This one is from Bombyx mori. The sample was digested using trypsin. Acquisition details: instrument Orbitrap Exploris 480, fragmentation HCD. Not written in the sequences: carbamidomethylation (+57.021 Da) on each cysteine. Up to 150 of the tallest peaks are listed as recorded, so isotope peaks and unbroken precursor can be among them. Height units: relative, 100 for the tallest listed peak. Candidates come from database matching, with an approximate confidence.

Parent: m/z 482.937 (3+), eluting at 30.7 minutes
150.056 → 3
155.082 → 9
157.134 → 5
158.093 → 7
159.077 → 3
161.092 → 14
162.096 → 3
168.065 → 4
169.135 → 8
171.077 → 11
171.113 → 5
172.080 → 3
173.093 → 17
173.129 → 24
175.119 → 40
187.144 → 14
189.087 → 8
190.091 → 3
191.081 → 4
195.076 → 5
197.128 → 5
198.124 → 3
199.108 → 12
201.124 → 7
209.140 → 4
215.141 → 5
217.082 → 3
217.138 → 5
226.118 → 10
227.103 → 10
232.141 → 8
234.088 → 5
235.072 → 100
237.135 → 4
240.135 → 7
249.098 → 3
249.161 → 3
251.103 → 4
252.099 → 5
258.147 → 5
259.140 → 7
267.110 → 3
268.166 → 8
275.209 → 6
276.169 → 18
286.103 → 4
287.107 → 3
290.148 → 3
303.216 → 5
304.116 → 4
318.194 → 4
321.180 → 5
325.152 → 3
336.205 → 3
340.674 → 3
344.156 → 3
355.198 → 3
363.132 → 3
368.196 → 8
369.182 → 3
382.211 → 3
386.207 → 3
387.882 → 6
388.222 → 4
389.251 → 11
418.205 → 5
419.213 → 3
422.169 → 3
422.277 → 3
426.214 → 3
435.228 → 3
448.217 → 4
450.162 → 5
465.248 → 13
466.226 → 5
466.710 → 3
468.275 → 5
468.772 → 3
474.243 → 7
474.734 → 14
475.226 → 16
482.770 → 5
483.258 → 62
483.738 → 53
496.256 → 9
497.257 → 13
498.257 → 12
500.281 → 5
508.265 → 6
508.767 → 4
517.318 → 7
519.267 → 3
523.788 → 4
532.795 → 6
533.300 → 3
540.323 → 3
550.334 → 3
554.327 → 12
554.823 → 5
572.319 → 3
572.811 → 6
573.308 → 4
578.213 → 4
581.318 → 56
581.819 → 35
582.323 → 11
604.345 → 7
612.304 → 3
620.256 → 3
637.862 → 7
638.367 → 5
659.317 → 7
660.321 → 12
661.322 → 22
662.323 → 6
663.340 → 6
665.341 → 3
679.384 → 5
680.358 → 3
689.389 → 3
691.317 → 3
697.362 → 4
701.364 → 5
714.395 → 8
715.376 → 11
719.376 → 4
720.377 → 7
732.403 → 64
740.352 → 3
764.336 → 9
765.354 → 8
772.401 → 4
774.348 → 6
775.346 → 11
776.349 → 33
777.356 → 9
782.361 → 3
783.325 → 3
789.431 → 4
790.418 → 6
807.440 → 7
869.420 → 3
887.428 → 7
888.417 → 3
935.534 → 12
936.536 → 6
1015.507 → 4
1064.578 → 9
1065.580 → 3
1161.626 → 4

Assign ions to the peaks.
275.209,y2+
422.277,y3+
550.334,y4+
679.384,y5+
807.440,y6+
935.534,y7+
468.275,y7++
1064.578,y8+
532.795,y8++
1161.626,y9+
581.318,y9++
387.882,y9+++
637.862,y10++
173.093,b2+
789.431,y6-H2O+
790.418,y6-NH3+
523.788,y8-H2O++
572.319,y9-H2O++
572.811,y9-NH3++
155.082,b2-H2O+
268.166,b3-H2O+
468.772,y7++ iso1
533.300,y8++ iso1
573.308,y9-NH3++ iso1
581.819,y9++ iso1
582.323,y9++ iso2
638.367,y10++ iso1
936.536,y7+ iso1
1065.580,y8+ iso1

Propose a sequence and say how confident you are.
ATLPEKQEQFKK - 99%
Further peaks fit a co-eluting peptide: STDYGYTR [z=2] - y1+ 175.119, b2+ 189.087, y2+ 276.169, b3+ 304.116, y4+ 496.256, y5+ 659.317, y6+ 774.348